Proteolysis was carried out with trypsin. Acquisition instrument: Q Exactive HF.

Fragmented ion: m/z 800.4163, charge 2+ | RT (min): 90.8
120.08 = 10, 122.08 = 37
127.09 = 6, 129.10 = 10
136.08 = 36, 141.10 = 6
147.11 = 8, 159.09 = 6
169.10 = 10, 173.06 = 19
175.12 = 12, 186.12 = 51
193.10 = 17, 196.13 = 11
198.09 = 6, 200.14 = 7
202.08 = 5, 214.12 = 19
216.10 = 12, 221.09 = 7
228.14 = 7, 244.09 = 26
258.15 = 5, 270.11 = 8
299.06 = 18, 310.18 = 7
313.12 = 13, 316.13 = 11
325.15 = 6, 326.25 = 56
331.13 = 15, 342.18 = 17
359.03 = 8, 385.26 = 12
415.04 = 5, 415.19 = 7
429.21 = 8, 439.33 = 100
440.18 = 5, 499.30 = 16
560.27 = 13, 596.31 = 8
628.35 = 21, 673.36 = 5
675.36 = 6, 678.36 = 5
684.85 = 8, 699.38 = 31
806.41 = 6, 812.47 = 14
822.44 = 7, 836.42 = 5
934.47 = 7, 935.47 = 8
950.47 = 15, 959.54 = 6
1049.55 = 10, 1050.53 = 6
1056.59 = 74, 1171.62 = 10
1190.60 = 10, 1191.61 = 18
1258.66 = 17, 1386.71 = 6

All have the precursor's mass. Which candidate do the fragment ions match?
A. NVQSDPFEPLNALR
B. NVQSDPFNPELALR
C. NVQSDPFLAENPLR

Candidate C: NVQSDPFLAENPLR.

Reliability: firm, 99%
Marked peaks:
  175.12 y1
  385.26 y3
  499.30 y4
  628.35 y5
  699.38 y6
  812.47 y7
  959.54 y8
  1056.59 y9
  1171.62 y10
  1258.66 y11
  1386.71 y12
  214.12 b2
  342.18 b3
  429.21 b4
  684.85 y12-18^2
  325.15 b3-17
  186.12 a2
  313.12 int. QSD-18
  331.13 int. QSD
  120.08 imm(F)